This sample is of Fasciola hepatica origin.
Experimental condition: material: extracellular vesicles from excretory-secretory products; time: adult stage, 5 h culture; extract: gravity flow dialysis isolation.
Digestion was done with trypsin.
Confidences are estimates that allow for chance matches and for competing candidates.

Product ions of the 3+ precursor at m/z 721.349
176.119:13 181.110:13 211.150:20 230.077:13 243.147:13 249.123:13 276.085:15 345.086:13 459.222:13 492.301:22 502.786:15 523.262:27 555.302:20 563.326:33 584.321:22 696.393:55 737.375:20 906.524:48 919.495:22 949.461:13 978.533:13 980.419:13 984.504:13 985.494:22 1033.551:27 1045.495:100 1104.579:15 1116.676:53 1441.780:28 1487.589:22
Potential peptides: {"YQSSLSFMNANNELAGIFR": 0.90}
Modified residues: none | Formula: C95H144N26O30S | Protein: BAR domain protein (D915_009546, A0A4E0QW47) | Location: 176-194 | Precursor neutral mass: 2161.025 Da | Residues the ladder does not order: Y1-N9, N12-L14, G16-R19
Marked peaks: 492.301 -> y4; 563.326 -> y5; 919.495 -> y8; 1033.551 -> y9; 1104.579 -> y10